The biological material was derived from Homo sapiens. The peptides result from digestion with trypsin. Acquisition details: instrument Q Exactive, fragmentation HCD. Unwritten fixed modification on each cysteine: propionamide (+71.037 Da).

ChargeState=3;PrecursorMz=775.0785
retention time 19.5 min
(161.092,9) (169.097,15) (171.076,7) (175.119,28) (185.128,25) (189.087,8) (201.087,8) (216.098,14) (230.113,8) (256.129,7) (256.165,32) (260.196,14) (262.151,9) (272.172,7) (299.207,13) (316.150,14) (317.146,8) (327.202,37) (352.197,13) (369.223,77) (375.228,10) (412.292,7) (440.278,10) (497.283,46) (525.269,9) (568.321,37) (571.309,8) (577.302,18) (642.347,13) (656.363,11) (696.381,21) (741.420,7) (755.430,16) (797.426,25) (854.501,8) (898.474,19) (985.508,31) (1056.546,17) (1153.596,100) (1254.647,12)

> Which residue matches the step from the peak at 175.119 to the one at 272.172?
The distance between the peaks is 97.053, which fits the residue mass of proline (P), 97.053.

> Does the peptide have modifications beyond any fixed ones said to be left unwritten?
No modification to report.

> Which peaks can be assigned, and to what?
161.092 (ST-CO internal); 169.097 (PA internal); 171.076 (ST-H2O internal); 175.119 (y1); 185.128 (b2); 189.087 (ST internal); 216.098 (SQ internal); 230.113 (QT internal); 256.129 (PAS internal); 256.165 (b3); 272.172 (y2); 299.207 (a4); 316.150 (SEV internal); 317.146 (SQT internal); 327.202 (b4); 352.197 (y3-NH3); 369.223 (y3); 497.283 (y5); 568.321 (y6); 577.302 (y12^2); 656.363 (b7); 696.381 (y7); 755.430 (b8); 797.426 (y8); 854.501 (b9); 898.474 (y9); 985.508 (y10); 1056.546 (y11); 1153.596 (y12); 1254.647 (y13)

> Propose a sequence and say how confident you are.
LAAAISEVVSQTPASTTQAGAPPR, confident

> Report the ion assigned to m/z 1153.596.
The m/z 1153.596 peak is y12, meaning the last 12 residues (PASTTQAGAPPR), charge 1+.

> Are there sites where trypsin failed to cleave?
The peptide contains none.